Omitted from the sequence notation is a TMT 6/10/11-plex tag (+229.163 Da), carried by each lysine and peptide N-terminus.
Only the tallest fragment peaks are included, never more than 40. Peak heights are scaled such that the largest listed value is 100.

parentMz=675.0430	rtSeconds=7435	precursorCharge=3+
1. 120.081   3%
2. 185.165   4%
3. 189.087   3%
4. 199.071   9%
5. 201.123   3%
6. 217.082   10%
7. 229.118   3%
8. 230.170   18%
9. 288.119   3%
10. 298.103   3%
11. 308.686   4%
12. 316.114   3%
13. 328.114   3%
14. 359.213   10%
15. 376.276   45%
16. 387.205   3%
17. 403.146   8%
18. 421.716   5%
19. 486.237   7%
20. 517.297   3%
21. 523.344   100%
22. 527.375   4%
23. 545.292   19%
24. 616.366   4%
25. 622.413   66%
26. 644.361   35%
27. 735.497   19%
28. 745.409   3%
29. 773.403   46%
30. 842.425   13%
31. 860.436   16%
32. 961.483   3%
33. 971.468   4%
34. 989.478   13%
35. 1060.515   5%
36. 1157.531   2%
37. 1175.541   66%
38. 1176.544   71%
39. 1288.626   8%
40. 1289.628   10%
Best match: EWVESEADLLVFK
Estimated probability: 99%
PTMs: only the fixed ones
Calculated mass: 2022.1079 Da
Intensity explained: 95%
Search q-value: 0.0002
Precursor neutral mass: 2022.107 Da
Order taken from the database: none
Fragment matches:
120.081	F immonium
189.087	int ES-CO
199.071	int ES-H2O
201.123	int VE-CO
217.082	int ES
229.118	int VE
230.170	tag ion
288.119	int SEA
298.103	int EAD-H2O
316.114	int EAD
359.213	b1
376.276	y1
403.146	int SEAD
517.297	a2
523.344	y2
545.292	b2
616.366	a3
622.413	y3
644.361	b3
735.497	y4
745.409	a4
773.403	b4
842.425	b5-H2O
860.436	b5
961.483	a6
971.468	b6-H2O
989.478	b6
1060.515	b7
1157.531	b8-H2O
1175.541	b8
1176.544	b8 iso1
1288.626	b9
1289.628	b9 iso1

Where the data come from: In terms of species, the sample is from Drosophila melanogaster. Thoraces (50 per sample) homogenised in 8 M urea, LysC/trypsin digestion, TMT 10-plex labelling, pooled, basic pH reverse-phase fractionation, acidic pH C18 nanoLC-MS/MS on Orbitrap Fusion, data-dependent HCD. Recorded for this sample: run type: fraction series; strain: w1118; material: thorax (skeletal muscle), male; mixed conditions: age 1 week and 8 weeks; fraction: 15. Proteolysis was carried out with trypsin. Data were collected with HCD fragmentation on Orbitrap Fusion.